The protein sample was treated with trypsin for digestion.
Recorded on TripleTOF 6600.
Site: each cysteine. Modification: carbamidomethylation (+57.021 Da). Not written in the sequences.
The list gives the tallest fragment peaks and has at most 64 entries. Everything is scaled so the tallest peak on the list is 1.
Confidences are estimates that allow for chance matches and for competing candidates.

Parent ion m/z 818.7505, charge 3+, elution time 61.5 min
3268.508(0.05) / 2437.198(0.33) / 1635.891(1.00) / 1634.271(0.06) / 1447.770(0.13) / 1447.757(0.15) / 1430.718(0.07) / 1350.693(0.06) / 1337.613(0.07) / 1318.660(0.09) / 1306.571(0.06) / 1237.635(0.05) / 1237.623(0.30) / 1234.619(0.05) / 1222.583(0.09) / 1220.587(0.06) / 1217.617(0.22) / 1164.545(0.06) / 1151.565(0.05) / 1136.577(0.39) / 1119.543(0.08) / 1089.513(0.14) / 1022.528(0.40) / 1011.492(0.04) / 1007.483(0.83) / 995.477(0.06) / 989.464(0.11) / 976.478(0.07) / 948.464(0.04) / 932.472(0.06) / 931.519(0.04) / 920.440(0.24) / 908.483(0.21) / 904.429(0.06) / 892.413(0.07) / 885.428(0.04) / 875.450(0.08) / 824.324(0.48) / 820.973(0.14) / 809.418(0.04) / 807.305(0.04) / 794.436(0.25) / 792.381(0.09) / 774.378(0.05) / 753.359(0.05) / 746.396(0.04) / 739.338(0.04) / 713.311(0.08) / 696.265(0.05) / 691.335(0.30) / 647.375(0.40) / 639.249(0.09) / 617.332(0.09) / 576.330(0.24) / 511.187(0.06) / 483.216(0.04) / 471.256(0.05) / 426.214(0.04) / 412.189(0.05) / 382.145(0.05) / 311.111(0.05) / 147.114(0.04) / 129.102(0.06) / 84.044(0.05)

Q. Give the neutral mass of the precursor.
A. By the relation M = (m/z − 1.00728) × 3, M is 2453.230 Da.

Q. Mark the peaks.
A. y1 +K (147.11); y5 (576.33); y6 +A (647.38); y7 +F (794.44); y8 +N (908.48); y9 +N (1022.53); y10 +N (1136.58); y11 +T (1237.62); y12 +L (1350.69); y13 +P (1447.76); b4 (471.26); b6 +GY (691.34); b7 +T (792.38); b8 +Q (920.44); b9 +S (1007.48); b11 +PL (1217.62); b12 +T (1318.66); b16^2+ (904.43); y1-H2O (129.10); y10-NH3 (1119.54); y11-NH3 (1220.59); y13-NH3 (1430.72); b7-H2O (774.38); b9-H2O (989.46); imm(E-H2O) (84.04)

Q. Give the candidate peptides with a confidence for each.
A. KNVEGYTQSPLTNNNFATTQVK, probability 99%

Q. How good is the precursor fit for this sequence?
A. The computed m/z is 818.7468; the error is therefore +4.5 ppm.

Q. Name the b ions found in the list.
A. b4, b6, b7, b8, b9, b11, b12 and b16.